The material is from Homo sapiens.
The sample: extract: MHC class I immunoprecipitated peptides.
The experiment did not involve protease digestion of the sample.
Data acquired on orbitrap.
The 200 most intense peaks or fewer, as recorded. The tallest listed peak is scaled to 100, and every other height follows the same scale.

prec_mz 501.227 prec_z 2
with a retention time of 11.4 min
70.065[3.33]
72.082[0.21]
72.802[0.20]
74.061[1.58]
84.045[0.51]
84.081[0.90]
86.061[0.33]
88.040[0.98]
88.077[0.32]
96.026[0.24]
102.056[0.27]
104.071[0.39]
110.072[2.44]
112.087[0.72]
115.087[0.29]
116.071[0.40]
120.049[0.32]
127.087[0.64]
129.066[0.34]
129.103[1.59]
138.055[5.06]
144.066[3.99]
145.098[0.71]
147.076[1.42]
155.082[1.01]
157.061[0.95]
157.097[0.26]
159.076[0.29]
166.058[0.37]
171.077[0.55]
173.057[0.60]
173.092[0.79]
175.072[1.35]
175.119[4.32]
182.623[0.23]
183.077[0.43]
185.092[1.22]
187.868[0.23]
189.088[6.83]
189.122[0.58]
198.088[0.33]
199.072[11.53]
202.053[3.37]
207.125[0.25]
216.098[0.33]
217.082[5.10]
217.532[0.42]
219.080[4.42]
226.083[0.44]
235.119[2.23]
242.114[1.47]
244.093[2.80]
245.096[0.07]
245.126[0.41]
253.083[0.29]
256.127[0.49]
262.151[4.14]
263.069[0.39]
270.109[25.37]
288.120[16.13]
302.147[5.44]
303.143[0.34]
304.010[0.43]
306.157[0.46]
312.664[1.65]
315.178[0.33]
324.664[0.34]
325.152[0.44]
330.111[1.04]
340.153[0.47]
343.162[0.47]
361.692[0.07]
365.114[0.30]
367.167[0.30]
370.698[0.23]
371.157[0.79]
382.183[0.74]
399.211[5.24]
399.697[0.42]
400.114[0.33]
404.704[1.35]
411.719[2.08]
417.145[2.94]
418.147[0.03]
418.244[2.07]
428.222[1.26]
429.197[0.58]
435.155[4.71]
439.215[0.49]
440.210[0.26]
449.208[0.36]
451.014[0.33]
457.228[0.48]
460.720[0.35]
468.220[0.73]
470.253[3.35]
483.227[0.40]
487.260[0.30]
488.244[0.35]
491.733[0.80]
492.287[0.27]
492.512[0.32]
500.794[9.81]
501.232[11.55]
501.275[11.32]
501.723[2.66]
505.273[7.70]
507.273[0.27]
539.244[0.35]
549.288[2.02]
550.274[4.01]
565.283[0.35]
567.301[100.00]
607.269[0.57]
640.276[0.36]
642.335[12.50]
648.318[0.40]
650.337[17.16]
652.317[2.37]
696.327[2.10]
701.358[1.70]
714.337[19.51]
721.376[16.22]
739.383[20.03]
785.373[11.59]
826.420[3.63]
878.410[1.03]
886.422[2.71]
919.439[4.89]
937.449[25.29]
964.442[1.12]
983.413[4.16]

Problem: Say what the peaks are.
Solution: 175.12 (y1 +R), 262.15 (y2 +S), 399.21 (y3 +H), 567.30 (y5 +PA), 714.34 (y6 +M(+15.99)), 785.37 (y7 +A), 886.42 (y8 +T), 217.08 (b2 +DT), 288.12 (b3 +A), 435.16 (b4 +M(+15.99)), 245.13 (y2-NH3), 382.18 (y3-NH3), 549.29 (y5-H2O), 550.27 (y5-NH3), 650.34 (y6-CH4SO), 696.33 (y6-H2O), 721.38 (y7-CH4SO), 199.07 (b2-H2O), 270.11 (b3-H2O), 371.16 (b4-CH4SO), 417.15 (b4-H2O), 539.24 (b6-CH4SO), 88.04 (a1), 189.09 (a2), 501.23 (p^2+), 145.10 (int(TA-CO)), 155.08 (int(TA-H2O)), 173.09 (int(TA)), 219.08 (int(AM(+15.99))), 245.10 (int(M(+15.99)P)), 306.16 (int(PAH)), 70.07 (immonium P), 74.06 (immonium T), 110.07 (immonium H), 112.09 (immonium R-NH3), 418.15 (b4-H2O isotope)

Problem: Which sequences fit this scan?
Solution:
1. DTAM(+15.99)PAHSR	confident, 99%

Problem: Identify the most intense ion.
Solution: The peak at m/z 567.301 is y5: the last 5 residues (PAHSR), charge 1+.